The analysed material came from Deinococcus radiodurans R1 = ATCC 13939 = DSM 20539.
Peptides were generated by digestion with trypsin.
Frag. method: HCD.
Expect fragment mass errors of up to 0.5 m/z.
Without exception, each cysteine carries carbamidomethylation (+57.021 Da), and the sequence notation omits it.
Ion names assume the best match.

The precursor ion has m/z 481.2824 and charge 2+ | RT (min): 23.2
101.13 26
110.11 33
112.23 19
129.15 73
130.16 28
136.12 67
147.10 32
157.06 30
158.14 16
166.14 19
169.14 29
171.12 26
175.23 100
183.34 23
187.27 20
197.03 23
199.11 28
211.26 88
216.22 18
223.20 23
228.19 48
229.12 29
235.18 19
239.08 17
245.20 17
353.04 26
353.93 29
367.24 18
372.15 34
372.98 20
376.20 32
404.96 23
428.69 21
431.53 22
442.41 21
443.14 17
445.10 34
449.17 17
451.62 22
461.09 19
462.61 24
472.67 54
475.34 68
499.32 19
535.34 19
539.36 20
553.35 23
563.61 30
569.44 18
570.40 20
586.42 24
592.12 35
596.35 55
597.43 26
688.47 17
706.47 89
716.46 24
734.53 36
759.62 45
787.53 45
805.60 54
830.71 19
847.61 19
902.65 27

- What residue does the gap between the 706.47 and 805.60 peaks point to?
  Spacing 99.13 -> valine (V), residue mass 99.07.

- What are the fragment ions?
  - y1 +R, 175.23
- y6, 706.47
- y6^2, 353.93
- y7 +V, 805.60
- b5, 553.35
- b6 +Y, 716.46
- b7 +A, 787.53
- y1-H2O, 157.06
- b5-H2O, 535.34
- a1, 129.15
- a2 or y2-H2O, 228.19
- y6-H2O or a6, 688.47
- p-H2O^2, 472.67
- imm(Y), 136.12

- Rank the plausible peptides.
  RVPVTYAR (0.99)

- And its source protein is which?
  Protein translocase subunit SecY (secY, Q9RSK8), residues 235 to 242.

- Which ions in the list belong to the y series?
  y1, y6 and y7.